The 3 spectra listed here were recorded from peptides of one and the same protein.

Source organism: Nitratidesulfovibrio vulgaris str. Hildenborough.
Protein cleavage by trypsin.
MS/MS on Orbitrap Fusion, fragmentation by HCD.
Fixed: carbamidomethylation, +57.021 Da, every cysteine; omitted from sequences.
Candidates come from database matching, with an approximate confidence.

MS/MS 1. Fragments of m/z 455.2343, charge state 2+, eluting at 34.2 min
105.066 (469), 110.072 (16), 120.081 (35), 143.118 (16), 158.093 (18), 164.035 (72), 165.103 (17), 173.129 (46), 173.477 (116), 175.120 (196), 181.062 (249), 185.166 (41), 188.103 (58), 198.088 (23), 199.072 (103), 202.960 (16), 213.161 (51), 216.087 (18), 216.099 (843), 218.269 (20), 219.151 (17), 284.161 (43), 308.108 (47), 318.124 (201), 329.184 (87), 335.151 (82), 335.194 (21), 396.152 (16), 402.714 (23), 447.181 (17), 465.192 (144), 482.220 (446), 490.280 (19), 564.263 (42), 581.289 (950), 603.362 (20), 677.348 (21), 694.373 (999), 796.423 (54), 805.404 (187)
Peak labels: 175.120 is y1 | 335.151 is y2 | 482.220 is y3 | 581.289 is y4 | 694.373 is y5 | 216.099 is b2 | 329.184 is b3 | 158.093 is y1-NH3 | 318.124 is y2-NH3 | 465.192 is y3-NH3 | 564.263 is y4-NH3 | 677.348 is y5-NH3 | 805.404 is y6-NH3 | 198.088 is b2-H2O | 199.072 is b2-NH3 | 188.103 is a2 | 185.166 is internal IV-CO | 213.161 is internal IV | 308.108 is internal FC | 120.081 is F immonium
Peptide: SQIVFCR - firm

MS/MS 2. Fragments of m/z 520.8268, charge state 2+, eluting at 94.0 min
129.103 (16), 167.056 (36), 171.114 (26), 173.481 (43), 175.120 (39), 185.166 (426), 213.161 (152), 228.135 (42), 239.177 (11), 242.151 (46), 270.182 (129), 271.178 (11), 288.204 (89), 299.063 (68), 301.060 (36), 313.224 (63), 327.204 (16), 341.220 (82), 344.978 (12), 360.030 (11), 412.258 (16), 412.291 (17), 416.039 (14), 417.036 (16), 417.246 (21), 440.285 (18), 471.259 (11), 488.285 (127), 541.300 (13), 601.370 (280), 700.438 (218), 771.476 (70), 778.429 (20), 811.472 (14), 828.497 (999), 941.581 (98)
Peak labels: 175.120 is y1 | 288.204 is y2 | 417.246 is y3 | 488.285 is y4 | 601.370 is y5 | 700.438 is y6 | 771.476 is y7 | 828.497 is y8 | 941.581 is y9 | 213.161 is b2 | 270.182 is b3 | 341.220 is b4 | 440.285 is b5 | 271.178 is y2-NH3 | 471.259 is y4-NH3 | 811.472 is y8-NH3 | 185.166 is a2 | 313.224 is a4 | 412.291 is a5 | 171.114 is internal LG | 228.135 is internal GAV | 242.151 is internal LGA
Peptide: VLGAVIAELR - firm

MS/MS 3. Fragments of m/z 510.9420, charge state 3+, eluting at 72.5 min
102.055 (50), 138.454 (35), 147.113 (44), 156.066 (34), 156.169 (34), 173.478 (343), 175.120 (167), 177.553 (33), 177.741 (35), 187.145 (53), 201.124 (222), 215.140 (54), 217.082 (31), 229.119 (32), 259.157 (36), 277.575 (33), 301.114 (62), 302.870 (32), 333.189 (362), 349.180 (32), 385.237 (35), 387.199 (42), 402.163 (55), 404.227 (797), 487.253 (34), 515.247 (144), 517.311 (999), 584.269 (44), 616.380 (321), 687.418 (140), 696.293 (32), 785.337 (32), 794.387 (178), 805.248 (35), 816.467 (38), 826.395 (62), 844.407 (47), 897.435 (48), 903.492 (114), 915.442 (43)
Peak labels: 175.120 is y1 | 333.189 is y3 | 404.227 is y4 | 517.311 is y5 | 259.157 is y5^2+ | 616.380 is y6 | 687.418 is y7 | 816.467 is y8 | 903.492 is y9 | 215.140 is b2 | 515.247 is b5 | 844.407 is b8 | 915.442 is b9 | 387.199 is y4-NH3 | 826.395 is b8-H2O | 897.435 is b9-H2O | 187.145 is a2 | 487.253 is a5 | 201.124 is internal LS | 217.082 is internal SE | 229.119 is internal DL | 301.114 is internal AND | 402.163 is internal TAND | 102.055 is E immonium
Peptide: ITANDLSEAVLASAR - firm

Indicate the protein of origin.
protein-glutamate O-methyltransferase (cheR-2, Q72AC1).

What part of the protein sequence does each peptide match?
VLGAVIAELR (106-115), ITANDLSEAVLASAR (157-171), SQIVFCR (228-234).

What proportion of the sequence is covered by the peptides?
Covered residues: 32/292 (11%).